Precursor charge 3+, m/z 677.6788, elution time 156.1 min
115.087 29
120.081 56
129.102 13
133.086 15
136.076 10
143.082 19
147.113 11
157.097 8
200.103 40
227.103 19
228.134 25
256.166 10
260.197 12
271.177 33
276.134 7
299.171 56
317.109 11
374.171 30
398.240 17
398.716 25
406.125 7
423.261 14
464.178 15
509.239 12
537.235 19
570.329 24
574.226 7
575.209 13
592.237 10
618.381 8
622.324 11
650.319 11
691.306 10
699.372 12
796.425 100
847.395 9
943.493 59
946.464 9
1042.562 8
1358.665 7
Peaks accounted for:
y1 147.113
y2 260.197
y3 423.261
y4 570.329
y5 699.372
y6 796.425
y6(2+) 398.716
y7 943.493
y8 1042.562
y11 1358.665
b1 143.082
b2 200.103
b3 299.171
b4 398.240
y1-H2O 129.102
a1 115.087
a3 271.177
int(GV) 157.097
int(PE) 227.103
int(VQ) 228.134
int(GVV) 256.166
int(QF) 276.134
int(SND) 317.109
int(FPE) 374.171
int(FSND) 464.178
int(PEFY) 537.235
int(PEFYL) 650.319
imm F 120.081
imm Y 136.076
Best match: (carb)-VGVVQFSNDVFPEFYLK (good)
PTMs: carbamylation on the N-terminus; Formula: C97H139N21O27; Explained intensity: 86%; Source protein: Collagen alpha-3(VI) chain (COL6A3, P12111); Order taken from the database: Q5-F6, S7-D9

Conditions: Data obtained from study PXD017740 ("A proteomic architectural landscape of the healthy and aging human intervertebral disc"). Organism of origin: Homo sapiens. Conditions of this sample: material: intervertebral disc; extract: 4M guanidine hydrochloride extract, tryptic peptides; fraction: high pH reversed-phase fraction 2. Proteolysis: trypsin. For these measurements the instrument was Orbitrap Fusion Lumos and fragmentation was done by HCD.